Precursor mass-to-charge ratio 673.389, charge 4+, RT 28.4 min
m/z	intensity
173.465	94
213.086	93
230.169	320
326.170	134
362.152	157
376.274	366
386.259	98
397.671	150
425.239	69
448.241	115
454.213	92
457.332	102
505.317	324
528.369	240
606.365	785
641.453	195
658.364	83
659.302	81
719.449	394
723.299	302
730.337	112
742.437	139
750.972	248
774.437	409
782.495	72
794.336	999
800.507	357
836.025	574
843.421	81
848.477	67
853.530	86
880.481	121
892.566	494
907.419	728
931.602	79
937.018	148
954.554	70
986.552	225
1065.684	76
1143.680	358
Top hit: [TMT6plex]-AM[Oxidation]C[Carbamidomethyl]DAILAVK[TMT6plex]PDLVITEK[TMT6plex] - 0.99
Mods: a TMT 6/10/11-plex tag on the N-terminus, oxidation on M2, carbamidomethylation on C3, a TMT 6/10/11-plex tag on K10 and a TMT 6/10/11-plex tag on K18; Calculated monoisotopic mass: 2689.5367 Da; Intensity explained: 88%; Cleavages seen: 14 of 17; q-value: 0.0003; Organism: Chaetomium thermophilum; Precursor neutral mass: 2689.527 Da; Order not shown by the fragments: A1-M2, C3-D4, P11-D12
Peak assignments: 376.27 (y1 +K[TMT6plex]), 505.32 (y2 +E), 606.37 (y3 +T), 719.45 (y4 +I), 931.60 (y6 +LV), 1143.68 (y8 +PD), 750.97 (y9^2 +K[TMT6plex]), 800.51 (y10^2 +V), 836.03 (y11^2 +A), 892.57 (y12^2 +L), 448.24 (b2 +[TMT6plex]-AM[Oxidation]), 723.30 (b4 +C[Carbamidomethyl]D), 794.34 (b5 +A), 907.42 (b6 +I), 774.44 (b10^2), 880.48 (b12^2 +PD), 937.02 (b13^2 +L), 986.55 (b14^2 +V), 659.30 (b4-64), 730.34 (b5-64), 843.42 (b6-64), 213.09 (int(PD)), 326.17 (int(PDL)), 425.24 (int(PDLV)), 457.33 (int(VK[TMT6plex])), 528.37 (int(AVK[TMT6plex])), 641.45 (int(LAVK[TMT6plex])), 230.17 (tag ion)

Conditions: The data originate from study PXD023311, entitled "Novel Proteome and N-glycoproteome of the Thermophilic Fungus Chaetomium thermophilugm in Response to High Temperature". Species of origin: Thermochaetoides thermophila. Experimental condition: strain: CGMCC 3.17990; material: mycelium; medium: CCM medium; time: 3 days growth; temperature: 30, 50 and 55 °C mixed in one TMT set; fraction: 8. Digestion protease: trypsin. Data were collected with HCD fragmentation on Q Exactive Plus.